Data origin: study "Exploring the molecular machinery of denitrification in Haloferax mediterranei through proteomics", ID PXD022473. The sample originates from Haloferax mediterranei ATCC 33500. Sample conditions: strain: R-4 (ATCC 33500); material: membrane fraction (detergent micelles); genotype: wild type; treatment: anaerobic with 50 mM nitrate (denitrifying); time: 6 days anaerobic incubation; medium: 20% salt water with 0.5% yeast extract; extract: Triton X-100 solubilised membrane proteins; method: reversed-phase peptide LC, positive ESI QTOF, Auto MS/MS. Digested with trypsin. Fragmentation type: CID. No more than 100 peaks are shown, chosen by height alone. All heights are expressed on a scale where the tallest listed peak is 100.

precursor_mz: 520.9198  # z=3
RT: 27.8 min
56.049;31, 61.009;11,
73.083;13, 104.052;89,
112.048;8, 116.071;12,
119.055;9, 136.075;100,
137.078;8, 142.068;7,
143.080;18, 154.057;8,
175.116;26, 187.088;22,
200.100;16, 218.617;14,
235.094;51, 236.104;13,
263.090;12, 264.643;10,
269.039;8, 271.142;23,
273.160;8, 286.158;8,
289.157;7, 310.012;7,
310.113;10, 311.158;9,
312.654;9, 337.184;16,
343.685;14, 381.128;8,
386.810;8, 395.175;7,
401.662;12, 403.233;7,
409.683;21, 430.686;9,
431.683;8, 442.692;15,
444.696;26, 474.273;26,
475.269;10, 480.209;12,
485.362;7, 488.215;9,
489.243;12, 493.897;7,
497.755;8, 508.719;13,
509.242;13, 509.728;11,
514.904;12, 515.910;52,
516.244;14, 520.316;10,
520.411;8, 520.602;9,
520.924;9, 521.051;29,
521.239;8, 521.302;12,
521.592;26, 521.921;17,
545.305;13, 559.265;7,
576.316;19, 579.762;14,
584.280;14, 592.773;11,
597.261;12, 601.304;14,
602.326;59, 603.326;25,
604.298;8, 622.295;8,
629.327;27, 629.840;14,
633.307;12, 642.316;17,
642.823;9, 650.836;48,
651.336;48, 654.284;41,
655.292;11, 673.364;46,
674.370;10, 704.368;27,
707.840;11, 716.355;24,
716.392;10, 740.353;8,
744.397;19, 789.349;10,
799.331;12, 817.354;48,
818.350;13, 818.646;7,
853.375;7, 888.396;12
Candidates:
* HTATADGYAAGAAVER, 0.99
Monoisotopic mass: 1559.7328 Da; Precursor error: +3.0 ppm; Intensity explained: 35%; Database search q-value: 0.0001; Protein match: DNA-binding protein (HFX_2883, I3R8J3); Species: Haloferax mediterranei; Neutral mass: 1559.738 Da; Order not fixed by the main ion series: H1-D6, V14-E15
Annotation:
136.075  Y immonium
137.078  Y immonium isotope
175.116  y1
264.643  y5-NH3 2+
271.142  internal AAGA
273.160  y5 2+
337.184  y7 2+
403.233  y3
444.696  b9 2+
474.273  y4
480.209  b10 2+
508.719  b11 2+
545.305  y5
579.762  b13 2+
597.261  b6
602.326  y6
603.326  y6 isotope
654.284  b7
655.292  b7 isotope
673.364  y7
674.370  y7 isotope
744.397  y8
789.349  a8
799.331  b8-H2O
817.354  b8
818.350  b8 isotope
888.396  b9